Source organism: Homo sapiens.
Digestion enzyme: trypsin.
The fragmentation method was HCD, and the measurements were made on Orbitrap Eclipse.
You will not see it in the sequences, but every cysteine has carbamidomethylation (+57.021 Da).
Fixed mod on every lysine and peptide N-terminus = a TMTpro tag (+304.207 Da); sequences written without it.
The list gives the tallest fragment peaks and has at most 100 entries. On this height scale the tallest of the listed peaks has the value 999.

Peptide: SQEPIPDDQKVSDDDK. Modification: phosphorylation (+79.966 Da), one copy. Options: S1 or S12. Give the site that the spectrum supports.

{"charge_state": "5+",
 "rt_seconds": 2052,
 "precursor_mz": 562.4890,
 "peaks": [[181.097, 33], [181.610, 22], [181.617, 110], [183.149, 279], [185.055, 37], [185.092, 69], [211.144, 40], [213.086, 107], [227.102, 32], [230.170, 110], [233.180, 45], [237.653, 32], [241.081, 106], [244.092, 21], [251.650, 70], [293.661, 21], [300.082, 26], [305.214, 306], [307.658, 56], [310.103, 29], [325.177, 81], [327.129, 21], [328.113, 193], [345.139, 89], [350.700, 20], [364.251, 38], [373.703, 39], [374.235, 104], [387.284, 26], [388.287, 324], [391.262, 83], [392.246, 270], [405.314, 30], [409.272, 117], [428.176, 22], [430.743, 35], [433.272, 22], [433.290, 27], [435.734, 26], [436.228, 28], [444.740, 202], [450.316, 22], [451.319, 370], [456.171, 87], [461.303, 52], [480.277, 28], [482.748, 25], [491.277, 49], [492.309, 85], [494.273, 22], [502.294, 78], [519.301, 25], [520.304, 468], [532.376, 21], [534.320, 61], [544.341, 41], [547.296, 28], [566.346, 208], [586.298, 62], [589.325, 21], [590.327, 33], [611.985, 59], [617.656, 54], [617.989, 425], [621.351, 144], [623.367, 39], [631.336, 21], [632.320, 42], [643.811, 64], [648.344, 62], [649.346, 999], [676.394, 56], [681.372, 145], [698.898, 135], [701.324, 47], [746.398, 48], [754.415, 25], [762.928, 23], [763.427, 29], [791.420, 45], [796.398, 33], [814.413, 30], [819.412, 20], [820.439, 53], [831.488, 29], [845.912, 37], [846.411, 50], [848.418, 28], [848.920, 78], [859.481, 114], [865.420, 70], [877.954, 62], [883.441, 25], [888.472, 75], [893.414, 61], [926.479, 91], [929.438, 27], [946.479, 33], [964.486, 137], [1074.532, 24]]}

It is on S12, making the peptide SQEPIPDDQKVS(+79.97)DDDK. It is S12, and not S1, that fits b1 at 392.246, b2 at 520.304 and b3 at 649.346.

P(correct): 0.99
Identified fragments: b3 = 649.35, b2 = 520.30, y1 = 451.32, whole tag = 305.21, internal PI-CO = 183.15, b1 = 392.25, y2 = 566.35, internal PDD = 328.11, y3 = 681.37, a3 = 621.35, y6-H3PO4 = 964.49, y7-H3PO4^2 = 698.90, b5 = 859.48, internal PD = 213.09, y11-H3PO4^2 = 926.48, internal PDDQ = 456.17, a2 = 492.31, b2-H2O = 502.29, internal PDDQK = 888.47, y5-H3PO4 = 865.42, internal PD-CO = 185.09, y10-H3PO4^2 = 877.95, internal DQK = 676.39, y9-H3PO4^2 = 820.44, b4 = 746.40, internal DDQK = 791.42, b3-NH3 = 632.32, internal PI = 211.14, a1 = 364.25, y4 = 796.40, internal EP = 227.10, a5 = 831.49, y8-H3PO4^2 M+1 = 763.43, y6-H3PO4^2 = 482.75, y8-H3PO4^2 = 762.93, internal DQ = 244.09, b3-H2O = 631.34, internal KV = 532.38